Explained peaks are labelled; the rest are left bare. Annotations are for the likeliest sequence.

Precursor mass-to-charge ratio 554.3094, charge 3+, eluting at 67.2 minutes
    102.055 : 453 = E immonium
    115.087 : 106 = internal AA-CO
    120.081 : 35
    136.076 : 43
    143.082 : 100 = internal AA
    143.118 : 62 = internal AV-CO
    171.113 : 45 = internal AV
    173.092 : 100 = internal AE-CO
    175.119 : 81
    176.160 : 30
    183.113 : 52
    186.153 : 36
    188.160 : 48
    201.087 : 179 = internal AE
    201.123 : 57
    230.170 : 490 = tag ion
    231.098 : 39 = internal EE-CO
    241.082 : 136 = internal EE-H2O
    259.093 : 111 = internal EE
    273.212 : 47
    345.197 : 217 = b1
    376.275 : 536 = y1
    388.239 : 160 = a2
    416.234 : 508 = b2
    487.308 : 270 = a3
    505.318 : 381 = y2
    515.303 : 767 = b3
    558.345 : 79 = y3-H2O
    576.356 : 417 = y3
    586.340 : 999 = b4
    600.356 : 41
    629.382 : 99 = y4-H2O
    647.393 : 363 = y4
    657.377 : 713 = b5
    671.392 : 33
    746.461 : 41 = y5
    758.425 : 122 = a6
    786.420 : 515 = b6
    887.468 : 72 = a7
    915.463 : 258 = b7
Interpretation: [+229.1629]-DAVAAEEVAAEK[+229.1629]
Match confidence: confident
Other contenders: none found
Formula: C66[13C]8H123N15[15N]2O25
Bonds covered: 11 of 11
Neutral mass: 1659.906 Da
Order not fixed by the main ion series: none

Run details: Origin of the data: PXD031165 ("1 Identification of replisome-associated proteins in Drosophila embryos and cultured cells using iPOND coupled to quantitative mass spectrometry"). Organism: Drosophila melanogaster. Sample conditions: material: whole embryos; time: 3-5 h after egg laying (post-MZT); extract: iPOND streptavidin pull-down of EdU-labelled nascent chromatin; multiplexed conditions: EdU pulse and thymidine chase replicates. Protein digestion was performed with trypsin. Frag. method: HCD.